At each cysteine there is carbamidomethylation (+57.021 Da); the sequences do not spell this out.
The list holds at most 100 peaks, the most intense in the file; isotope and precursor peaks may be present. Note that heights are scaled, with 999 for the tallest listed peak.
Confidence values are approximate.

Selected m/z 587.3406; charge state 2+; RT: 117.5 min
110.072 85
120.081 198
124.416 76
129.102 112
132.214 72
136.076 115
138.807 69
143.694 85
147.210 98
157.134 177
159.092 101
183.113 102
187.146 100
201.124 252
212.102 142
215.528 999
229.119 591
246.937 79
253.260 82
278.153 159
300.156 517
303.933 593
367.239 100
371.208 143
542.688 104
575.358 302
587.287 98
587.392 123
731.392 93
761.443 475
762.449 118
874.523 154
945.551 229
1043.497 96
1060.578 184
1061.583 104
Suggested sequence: LDALWALIMK - 99%
Modifications: none | Precursor mass error: +3.3 ppm | Protein match: Anthrax toxin receptor 2 (Antxr2, Q6DFX2) | Species: Mus musculus | Stretches of unproven order: A6-I8, M9-K10
Ions assigned:
y1-H2O	129.102
imm(W)	159.092
a2	201.124
b2	229.119
y2	278.153
b3	300.156
internal-ALW	371.208
y5	575.358
y6	761.443
y6 M+1	762.449
y7	874.523
y8	945.551
y9	1060.578
y9 M+1	1061.583

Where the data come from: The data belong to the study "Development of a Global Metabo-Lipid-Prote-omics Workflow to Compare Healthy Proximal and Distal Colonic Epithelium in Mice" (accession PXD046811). Sample species: Mus musculus. Sample details: genotype: wild type; health: healthy. Proteolysis was carried out with trypsin. Precursors were fragmented using HCD; instrument: Q Exactive HF-X.